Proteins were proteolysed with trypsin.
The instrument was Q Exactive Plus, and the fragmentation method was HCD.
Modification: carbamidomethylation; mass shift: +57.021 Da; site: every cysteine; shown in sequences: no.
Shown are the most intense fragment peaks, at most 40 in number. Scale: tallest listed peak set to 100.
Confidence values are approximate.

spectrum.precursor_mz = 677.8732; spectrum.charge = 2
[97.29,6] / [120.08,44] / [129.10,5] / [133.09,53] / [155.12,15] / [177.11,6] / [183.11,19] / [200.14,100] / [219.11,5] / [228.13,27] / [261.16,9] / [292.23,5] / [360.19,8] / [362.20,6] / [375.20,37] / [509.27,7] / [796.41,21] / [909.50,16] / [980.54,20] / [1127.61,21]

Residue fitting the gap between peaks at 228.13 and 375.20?
Observed difference: 147.07. Matching residue: phenylalanine (F). Residue mass: 147.07.

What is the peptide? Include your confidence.
#1 NLFALSSLFTNK | 0.99

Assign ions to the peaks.
261.16 y2, 362.20 y3, 509.27 y4, 796.41 y7, 909.50 y8, 980.54 y9, 1127.61 y10, 228.13 b2, 375.20 b3, 129.10 y1-H2O, 200.14 a2, 219.11 internal FA, 120.08 immonium F

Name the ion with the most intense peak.
At m/z 200.14 the ion is a2, which denotes the first 2 residues (NL), charge 1+, minus CO.

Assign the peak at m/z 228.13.
Ion b2 is the peak at m/z 228.13: the first 2 residues (NL), charge 1+.

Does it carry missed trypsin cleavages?
None were missed.